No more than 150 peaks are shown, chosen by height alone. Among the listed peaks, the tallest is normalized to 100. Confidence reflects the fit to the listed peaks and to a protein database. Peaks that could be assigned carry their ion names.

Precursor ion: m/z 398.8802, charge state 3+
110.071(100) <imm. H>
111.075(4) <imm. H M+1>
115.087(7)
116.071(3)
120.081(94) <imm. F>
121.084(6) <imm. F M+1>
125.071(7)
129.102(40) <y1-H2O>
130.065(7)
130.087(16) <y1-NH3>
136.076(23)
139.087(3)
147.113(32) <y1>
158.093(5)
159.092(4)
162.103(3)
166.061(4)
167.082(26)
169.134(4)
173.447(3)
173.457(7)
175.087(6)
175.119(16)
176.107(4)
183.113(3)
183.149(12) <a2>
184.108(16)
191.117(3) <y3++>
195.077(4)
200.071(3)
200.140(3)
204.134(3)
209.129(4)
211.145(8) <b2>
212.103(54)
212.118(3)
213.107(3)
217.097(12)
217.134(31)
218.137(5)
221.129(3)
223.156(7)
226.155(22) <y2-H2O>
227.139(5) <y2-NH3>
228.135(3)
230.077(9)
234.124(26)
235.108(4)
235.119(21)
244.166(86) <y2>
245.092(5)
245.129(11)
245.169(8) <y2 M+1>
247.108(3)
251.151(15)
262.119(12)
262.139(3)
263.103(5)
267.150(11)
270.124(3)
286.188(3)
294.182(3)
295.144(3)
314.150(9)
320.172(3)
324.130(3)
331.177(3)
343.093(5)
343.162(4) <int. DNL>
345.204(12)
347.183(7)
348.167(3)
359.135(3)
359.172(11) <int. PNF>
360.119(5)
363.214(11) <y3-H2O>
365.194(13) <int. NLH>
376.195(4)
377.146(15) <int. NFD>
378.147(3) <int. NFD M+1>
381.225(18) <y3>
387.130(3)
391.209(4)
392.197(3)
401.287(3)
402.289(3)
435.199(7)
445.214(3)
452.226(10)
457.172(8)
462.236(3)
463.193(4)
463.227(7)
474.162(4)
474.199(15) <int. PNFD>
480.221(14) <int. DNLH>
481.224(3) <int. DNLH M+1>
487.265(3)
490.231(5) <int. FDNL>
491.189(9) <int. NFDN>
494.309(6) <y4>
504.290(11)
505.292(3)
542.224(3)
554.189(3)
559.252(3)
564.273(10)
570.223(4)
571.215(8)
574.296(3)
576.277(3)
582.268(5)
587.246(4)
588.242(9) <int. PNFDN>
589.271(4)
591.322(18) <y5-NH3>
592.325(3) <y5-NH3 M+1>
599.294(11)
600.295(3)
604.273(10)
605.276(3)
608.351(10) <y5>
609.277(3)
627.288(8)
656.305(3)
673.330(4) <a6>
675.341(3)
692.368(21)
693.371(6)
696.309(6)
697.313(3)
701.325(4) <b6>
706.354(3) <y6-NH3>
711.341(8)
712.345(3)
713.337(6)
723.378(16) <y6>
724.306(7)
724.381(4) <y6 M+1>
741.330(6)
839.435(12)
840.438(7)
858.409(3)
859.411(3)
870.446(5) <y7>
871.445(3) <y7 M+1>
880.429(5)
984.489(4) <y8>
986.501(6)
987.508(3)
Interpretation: IPNFDNLHPK
How sure: tentative, 50%
Alternatives: IPNFDNIHPK, tentative, 50%

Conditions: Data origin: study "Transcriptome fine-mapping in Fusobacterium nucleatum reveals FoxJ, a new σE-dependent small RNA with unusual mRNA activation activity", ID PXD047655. The sample analysed here came from Fusobacterium nucleatum subsp. nucleatum ATCC 23726. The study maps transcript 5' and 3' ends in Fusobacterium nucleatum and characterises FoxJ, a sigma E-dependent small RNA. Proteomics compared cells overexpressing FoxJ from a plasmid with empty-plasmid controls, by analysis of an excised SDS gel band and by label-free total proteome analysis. Conditions of this sample: strain: ATCC 23726; material: cells; genome: NZ_CP028109.1. Digestion protease: trypsin. Instrument: Orbitrap Fusion; fragmentation: HCD.